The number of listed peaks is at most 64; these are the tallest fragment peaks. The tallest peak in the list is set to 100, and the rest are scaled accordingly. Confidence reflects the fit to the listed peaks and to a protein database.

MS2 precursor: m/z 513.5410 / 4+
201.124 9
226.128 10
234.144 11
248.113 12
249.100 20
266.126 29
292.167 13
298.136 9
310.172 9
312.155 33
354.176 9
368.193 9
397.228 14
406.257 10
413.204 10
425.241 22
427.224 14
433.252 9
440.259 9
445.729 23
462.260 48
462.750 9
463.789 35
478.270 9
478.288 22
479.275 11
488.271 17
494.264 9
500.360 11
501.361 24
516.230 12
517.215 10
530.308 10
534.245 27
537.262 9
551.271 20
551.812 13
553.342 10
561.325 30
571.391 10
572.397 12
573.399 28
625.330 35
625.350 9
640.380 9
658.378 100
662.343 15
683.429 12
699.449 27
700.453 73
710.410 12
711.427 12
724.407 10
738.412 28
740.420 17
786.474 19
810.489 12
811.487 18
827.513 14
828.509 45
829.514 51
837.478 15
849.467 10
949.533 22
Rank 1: HQPGGGKVQ[Deamidated]IVYKPVDLSK (90%); else HQPGGGKVQIVYKPVDLSK selected as M+1 (5%)
A deamidated peptide is hard to tell from a heavier isotope of the unmodified one.
Modifications: deamidation on Q9 | Formula: C93H151N25O27 | Theoretical neutral mass: 2050.1211 Da | Mass error: +6.7 ppm | Intensity explained: 37% | Cleavages seen: 11 of 18 | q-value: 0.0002 | Precursor neutral mass: 2050.135 Da
Peaks accounted for, assuming the first:
- 234.144: y2
- 248.113: b2-H2O
- 249.100: b2-NH3
- 266.126: b2
- 312.155: internal-PVD
- 425.241: internal-PVDL
- 445.729: b9^2+
- 462.260: y4
- 479.275: y18^4+
- 516.230: b6-H2O
- 517.215: b6-NH3
- 534.245: b6
- 551.812: b11^2+
- 561.325: y5
- 658.378: y6
- 662.343: b7
- 786.474: y7
- 949.533: y8

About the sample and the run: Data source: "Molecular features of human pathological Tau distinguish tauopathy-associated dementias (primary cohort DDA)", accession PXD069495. Biological source: Homo sapiens. Experimental condition: material: cerebral cortex; clinical group: Alzheimer disease; extract: sarkosyl-insoluble fraction. The proteins underwent trypsin digestion. Data were collected on timsTOF Pro.